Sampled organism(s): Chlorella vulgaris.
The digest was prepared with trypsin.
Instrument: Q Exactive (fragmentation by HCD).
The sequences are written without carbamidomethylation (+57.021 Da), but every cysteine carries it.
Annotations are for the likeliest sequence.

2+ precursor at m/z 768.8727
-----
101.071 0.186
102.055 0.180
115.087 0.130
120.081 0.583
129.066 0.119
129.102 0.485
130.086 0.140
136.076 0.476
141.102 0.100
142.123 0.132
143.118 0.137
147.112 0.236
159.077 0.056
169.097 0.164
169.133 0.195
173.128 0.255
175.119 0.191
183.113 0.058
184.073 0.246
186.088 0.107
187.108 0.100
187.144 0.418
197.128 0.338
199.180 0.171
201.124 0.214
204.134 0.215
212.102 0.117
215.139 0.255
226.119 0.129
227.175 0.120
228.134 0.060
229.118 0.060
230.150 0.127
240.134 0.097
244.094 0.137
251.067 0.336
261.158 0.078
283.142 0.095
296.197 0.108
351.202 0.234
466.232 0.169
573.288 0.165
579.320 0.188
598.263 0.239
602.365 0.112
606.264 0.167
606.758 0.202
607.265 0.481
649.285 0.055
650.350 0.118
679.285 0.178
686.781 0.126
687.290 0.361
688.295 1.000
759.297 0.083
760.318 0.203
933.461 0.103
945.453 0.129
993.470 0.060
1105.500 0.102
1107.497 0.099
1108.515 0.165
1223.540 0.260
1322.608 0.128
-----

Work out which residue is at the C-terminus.
It is lysine (K).

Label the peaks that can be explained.
147.112 y1 | 204.134 y2 | 351.202 y3 | 466.232 y4 | 650.350 y6 | 1108.515 y10 | 1223.540 y11 | 1322.608 y12 | 215.139 b2 | 129.102 y1-H2O | 130.086 y1-NH3 | 187.108 y2-NH3 | 197.128 b2-H2O | 296.197 b3-H2O | 187.144 a2 | 120.081 F immonium

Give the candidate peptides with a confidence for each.
LTVDDDDLALDFGK [0.99]

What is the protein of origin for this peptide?
Eukaryotic translation initiation factor 2 subunit beta (D9Q98_005208, A0A9D4YWN9), residues 16 to 29.

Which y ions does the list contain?
y1, y2, y3, y4, y6, y10, y11 and y12.

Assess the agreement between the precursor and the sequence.
The error is -3.0 ppm, given a calculated m/z of 768.8750.

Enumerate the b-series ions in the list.
b2.